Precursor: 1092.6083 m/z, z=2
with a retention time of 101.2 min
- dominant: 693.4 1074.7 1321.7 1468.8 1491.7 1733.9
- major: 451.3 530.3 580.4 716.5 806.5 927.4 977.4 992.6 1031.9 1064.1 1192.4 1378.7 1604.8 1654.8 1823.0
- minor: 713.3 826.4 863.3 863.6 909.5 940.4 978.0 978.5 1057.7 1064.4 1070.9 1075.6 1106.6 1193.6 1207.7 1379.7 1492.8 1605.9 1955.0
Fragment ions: 451.3 is y1, 530.3 is b3, 580.4 is y2, 693.4 is y3, 716.5 is b4, 806.5 is y4, 863.3 is b5 or y11++, 977.4 is b6, 992.6 is y5, 1106.6 is y6, 1207.7 is y7, 1321.7 is y8, 1378.7 is b9, 1379.7 is b9 M+1, 1468.8 is y9, 1491.7 is b10, 1492.8 is b10 M+1, 1604.8 is b11, 1605.9 is b11 M+1, 1654.8 is y10, 1733.9 is b12, 1823.0 is y12
ID: [+304.2071]-GPAWFNTNWLLEK[+304.2071] [99%]
Elemental formula: C92[13C]14H156N20[15N]4O25 | Theoretical neutral mass: 2183.2025 Da | Error: -0.2 ppm | Explained intensity: 66% | Bonds covered: 11 of 12 | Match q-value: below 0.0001 | Taxon: Streptomyces formicae | Neutral mass: 2183.202 Da

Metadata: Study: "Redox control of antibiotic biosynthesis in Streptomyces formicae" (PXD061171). The analysed material came from Streptomyces formicae. Conditions of this sample: material: whole-cell biomass; medium: SFM agar; time: 5 days growth. Digestion protease: trypsin. Acquired on Orbitrap Eclipse with CID. Fragment tolerance: 0.5 m/z.